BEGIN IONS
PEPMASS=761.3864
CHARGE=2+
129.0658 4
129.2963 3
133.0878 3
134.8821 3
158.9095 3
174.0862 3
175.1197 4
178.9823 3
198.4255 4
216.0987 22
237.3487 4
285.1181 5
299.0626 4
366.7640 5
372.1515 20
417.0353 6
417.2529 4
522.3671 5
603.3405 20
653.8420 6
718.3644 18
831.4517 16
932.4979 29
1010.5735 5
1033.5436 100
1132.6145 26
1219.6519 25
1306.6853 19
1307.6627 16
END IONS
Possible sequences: {"TNSSVTTLDWNRK": 0.99}
Formula: C64H104N20O23
Backbone bonds with an ion: 9 of 12
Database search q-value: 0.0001
From protein: WD repeat-containing protein 43 (LOC113505087, A0A7E5WTB8)
Protein positions: 105-117
Species: Trichoplusia ni
Ion assignments:
216.0987	b(2)
285.1181	b(3)-H2O
372.1515	b(4)-H2O
417.2529	y(3)
603.3405	y(4)
653.8420	y(11) 2+
718.3644	y(5)
831.4517	y(6)
932.4979	y(7)
1033.5436	y(8)
1132.6145	y(9)
1219.6519	y(10)
1306.6853	y(11)

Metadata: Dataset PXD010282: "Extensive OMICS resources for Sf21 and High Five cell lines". The study's record names Spodoptera frugiperda and Trichoplusia ni. The sample: strain: High Five; material: cells; extract: tryptic peptides, high pH reversed-phase prefractionated; method: MaxQuant Andromeda peak list, HCD FTMS. Cleavage enzyme: trypsin. Peaks come from MaxQuant's processed lists, in which most multiply charged fragments are given as 1+.